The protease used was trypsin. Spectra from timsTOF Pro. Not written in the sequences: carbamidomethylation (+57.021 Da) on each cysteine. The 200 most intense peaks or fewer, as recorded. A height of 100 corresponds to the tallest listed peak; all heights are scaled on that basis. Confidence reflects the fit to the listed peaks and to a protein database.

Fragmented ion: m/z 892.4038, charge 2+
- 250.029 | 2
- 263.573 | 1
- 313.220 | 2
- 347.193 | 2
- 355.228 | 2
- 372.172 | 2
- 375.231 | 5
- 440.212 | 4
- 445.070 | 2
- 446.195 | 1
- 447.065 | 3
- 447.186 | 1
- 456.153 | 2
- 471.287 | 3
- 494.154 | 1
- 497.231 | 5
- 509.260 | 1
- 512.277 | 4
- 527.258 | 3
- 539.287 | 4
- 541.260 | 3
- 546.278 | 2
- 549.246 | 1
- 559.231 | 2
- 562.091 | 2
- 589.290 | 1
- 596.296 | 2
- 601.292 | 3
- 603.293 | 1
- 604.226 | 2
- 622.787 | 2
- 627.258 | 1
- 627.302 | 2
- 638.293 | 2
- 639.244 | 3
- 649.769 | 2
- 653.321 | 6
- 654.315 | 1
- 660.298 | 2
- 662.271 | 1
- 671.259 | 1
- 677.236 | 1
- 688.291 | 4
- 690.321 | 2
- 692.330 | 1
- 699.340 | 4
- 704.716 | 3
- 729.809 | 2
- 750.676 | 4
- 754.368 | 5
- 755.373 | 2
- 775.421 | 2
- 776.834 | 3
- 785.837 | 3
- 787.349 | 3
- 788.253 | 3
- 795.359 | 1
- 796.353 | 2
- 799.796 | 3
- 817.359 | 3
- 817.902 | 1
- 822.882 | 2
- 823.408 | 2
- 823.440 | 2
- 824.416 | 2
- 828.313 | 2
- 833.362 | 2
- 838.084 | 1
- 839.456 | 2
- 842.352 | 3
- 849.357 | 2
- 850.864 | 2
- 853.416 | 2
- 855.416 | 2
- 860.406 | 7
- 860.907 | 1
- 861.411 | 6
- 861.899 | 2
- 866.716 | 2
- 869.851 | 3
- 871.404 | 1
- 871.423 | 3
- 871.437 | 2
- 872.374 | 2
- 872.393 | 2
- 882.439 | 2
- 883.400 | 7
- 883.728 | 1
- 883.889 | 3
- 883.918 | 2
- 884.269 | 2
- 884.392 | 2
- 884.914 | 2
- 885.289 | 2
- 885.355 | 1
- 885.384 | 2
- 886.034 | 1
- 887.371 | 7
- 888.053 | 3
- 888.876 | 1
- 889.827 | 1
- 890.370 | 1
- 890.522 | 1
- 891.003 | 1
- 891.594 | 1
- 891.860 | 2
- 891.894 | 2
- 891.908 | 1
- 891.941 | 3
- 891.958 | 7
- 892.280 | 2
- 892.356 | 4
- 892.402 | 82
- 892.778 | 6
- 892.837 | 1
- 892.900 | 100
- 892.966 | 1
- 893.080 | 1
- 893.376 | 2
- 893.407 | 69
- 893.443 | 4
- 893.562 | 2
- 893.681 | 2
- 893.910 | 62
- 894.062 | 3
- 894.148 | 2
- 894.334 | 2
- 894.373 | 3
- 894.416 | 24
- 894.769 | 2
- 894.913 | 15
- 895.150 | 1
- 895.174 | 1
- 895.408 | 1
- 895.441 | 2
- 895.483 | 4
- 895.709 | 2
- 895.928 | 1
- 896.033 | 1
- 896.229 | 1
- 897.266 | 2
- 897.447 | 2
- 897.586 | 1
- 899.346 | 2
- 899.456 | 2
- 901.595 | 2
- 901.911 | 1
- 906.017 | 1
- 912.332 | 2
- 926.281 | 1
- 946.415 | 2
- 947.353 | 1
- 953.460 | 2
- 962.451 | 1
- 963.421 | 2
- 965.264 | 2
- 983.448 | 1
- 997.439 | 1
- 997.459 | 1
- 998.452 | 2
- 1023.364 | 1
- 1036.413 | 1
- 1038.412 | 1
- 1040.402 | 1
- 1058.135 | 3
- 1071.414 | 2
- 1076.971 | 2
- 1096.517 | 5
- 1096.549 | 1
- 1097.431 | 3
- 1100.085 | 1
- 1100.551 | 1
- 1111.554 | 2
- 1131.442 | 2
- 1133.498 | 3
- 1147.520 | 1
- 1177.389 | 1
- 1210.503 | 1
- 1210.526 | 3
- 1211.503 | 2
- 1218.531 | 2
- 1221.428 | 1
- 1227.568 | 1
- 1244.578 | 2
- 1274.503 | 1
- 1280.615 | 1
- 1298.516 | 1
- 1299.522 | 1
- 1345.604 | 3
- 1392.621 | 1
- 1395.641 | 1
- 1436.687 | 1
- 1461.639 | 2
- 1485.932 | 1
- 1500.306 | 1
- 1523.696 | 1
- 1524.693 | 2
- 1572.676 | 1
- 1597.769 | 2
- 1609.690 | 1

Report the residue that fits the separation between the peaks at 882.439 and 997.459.
The observed gap, 115.020, agrees with the residue mass of aspartate (D), 115.027.

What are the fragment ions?
375.231: y3+ +SIR, 653.321: y5+ +DY, 754.368: y6+ +T, 882.439: y7+ +Q, 997.459: y8+ +D, 1096.517: y9+ +V, 440.212: b4+, 541.260: b5+ +T, 688.291: b6+ +M(ox), 787.349: b7+ +V, 1609.690: b14+, 1523.696: y13-CH4SO+, 785.837: y13-NH3++, 671.259: b6-NH3+, 885.355: b8-NH3+, 660.298: a6+, 860.406: precursor-CH4SO++, 883.400: precursor-H2O++, 883.889: precursor-NH3++, 892.402: precursor++, 755.373: y6+ isotope, 860.907: precursor-CH4SO++ isotope, 884.392: precursor-NH3++ isotope, 892.900: precursor++ isotope

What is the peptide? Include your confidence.
PVENTM(ox)VDQTDYSIR - 99%

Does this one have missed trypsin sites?
None were missed.

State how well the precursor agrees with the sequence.
Calc. m/z 892.4120, error -9.2 ppm.

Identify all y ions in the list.
y3, y5, y6, y7, y8 and y9.